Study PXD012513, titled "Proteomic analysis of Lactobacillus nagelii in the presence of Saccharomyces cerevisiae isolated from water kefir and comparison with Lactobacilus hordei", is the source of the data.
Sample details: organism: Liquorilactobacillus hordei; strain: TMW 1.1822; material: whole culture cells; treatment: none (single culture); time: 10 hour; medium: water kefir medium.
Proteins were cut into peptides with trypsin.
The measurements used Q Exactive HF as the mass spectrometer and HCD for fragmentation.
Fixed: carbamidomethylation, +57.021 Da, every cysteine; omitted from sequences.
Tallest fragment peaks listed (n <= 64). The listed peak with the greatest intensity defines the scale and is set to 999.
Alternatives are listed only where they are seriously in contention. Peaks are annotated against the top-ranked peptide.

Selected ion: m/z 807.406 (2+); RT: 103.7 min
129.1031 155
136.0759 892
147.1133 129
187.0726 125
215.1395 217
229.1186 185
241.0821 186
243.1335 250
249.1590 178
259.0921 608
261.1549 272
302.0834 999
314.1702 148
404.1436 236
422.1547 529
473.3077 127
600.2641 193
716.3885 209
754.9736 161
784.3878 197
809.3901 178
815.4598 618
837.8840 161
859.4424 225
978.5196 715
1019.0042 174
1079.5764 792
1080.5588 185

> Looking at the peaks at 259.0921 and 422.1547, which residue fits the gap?
The gap comes to 163.0626. The residue that fits is tyrosine (Y), residue mass 163.0633.

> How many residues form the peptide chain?
Residue count: 13.

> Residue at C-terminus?
Lysine, symbol K.

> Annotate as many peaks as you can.
147.1133 is y1 | 261.1549 is y2 | 473.3077 is y4 | 716.3885 is y6 | 815.4598 is y7 | 978.5196 is y8 | 1079.5764 is y9 | 259.0921 is b2 | 422.1547 is b3 | 129.1031 is y1-H2O | 241.0821 is b2-H2O | 404.1436 is b3-H2O | 215.1395 is int(LT) | 229.1186 is int(VE) | 136.0759 is imm. Y

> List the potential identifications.
1. EEYLTYVENLVNK (0.99)

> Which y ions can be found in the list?
y1, y2, y4, y6, y7, y8 and y9.

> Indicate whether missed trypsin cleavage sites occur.
Missed sites: 0.

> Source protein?
ABM domain-containing protein (BSQ49_11405, A0A3S6QX41, Liquorilactobacillus hordei), residues 16 to 28.